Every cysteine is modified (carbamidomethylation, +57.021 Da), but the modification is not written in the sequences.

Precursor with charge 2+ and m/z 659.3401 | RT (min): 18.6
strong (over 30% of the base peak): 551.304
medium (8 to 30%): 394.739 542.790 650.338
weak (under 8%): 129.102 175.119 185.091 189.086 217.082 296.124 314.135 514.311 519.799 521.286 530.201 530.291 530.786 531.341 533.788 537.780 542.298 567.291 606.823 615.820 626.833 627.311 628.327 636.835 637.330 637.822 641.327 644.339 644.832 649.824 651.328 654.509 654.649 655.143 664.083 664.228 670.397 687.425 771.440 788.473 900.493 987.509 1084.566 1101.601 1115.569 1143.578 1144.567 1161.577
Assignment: SEPSETGVSRLR, 0.99
Mods: none | Mass error: -2.1 ppm | Backbone bonds with an ion: 7 of 11 | Neutral mass: 1316.666 Da | Residues the ladder does not order: S4-E5, G7-V8, S9-L11
Peak labels:
y1	175.119
int. PS	185.091
a2	189.086
b2	217.082
b3-H2O	296.124
b3	314.135
y7(2+)	394.739
y4-NH3	514.311
y4	531.341
y10-H2O(2+)	542.298
y10-NH3(2+)	542.790
y10(2+)	551.304
y11-H2O(2+)	606.823
y11(2+)	615.820
precursor-H2O(2+)	650.338
y6-NH3	670.397
y6	687.425
y7-NH3	771.440
y7	788.473
y8-NH3	900.493
y10-NH3	1084.566
y10	1101.601

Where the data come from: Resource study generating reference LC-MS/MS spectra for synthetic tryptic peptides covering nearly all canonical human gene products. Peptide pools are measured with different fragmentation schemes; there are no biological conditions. Conditions of this sample: run type: standard. Precursor fragmentation: HCD. These are synthetic peptides, not a digest.